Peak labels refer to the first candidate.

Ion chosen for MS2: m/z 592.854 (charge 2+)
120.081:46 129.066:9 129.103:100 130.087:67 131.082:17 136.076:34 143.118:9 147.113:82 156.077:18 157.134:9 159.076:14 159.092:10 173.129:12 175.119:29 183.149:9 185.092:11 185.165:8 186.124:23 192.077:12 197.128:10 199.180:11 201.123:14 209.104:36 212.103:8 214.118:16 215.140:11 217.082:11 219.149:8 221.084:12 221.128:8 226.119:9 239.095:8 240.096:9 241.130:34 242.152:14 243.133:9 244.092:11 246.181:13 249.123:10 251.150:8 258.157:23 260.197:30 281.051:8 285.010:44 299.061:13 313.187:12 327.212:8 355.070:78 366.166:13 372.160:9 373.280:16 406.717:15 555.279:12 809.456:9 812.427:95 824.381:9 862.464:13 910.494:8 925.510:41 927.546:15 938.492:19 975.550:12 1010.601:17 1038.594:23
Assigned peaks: 147.113 (y1 +K), 260.197 (y2 +L), 373.280 (y3 +L), 927.546 (y8), 258.157 (b2 +TR), 812.427 (b7), 406.717 (b7^2), 925.510 (b8 +L), 1038.594 (b9 +L), 129.103 (y1-H2O), 130.087 (y1-NH3), 241.130 (b2-NH3), 327.212 (a3), 1010.601 (a9), 555.279 (internal PLTQD)
Best match: TRPLTQDLLK
Estimated confidence: more likely than not, 65%
Other possibilities: none
Measured neutral mass: 1183.693 Da

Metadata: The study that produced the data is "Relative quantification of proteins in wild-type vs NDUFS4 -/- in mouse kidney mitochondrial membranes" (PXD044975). This one is from Mus musculus. The sample: material: kidney mitochondrial membranes; genotype: Ndufs4 knockout (-/-); health: Leigh syndrome model; time: age 4-5 weeks. Cleavage enzyme: trypsin. MS instrument: Q Exactive HF | fragmentation: HCD.